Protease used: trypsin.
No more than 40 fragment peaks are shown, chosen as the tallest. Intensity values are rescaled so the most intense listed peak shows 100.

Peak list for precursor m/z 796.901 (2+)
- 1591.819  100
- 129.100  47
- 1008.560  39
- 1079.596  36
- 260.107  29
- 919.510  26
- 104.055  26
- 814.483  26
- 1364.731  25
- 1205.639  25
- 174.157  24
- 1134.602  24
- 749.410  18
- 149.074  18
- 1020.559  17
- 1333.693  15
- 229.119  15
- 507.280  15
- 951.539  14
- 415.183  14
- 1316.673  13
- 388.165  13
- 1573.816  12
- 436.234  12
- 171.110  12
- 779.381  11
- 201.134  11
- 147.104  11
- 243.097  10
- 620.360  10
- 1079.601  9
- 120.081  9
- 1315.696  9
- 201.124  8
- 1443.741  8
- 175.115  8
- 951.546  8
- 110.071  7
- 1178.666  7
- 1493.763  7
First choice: MQQANTGIEIASTTK (99%)
Formula: C65H113N19O25S
Bond coverage: 8 of 14
Measured neutral mass: 1591.787 Da
Residues whose order the peaks leave open: M1-Q2, G7-I8, A11-K15
What each peak is:
mz,ion
260.11,b(2)
919.51,y(9)
104.06,immonium M
1205.64,y(12)
1134.60,y(11)
749.41,y(7)
1020.56,y(10)
1333.69,y(13)
507.28,y(5)
1316.67,y(13)-17
388.17,b(3)
620.36,y(6)
1315.70,y(13)-18
1443.74,y(14)-18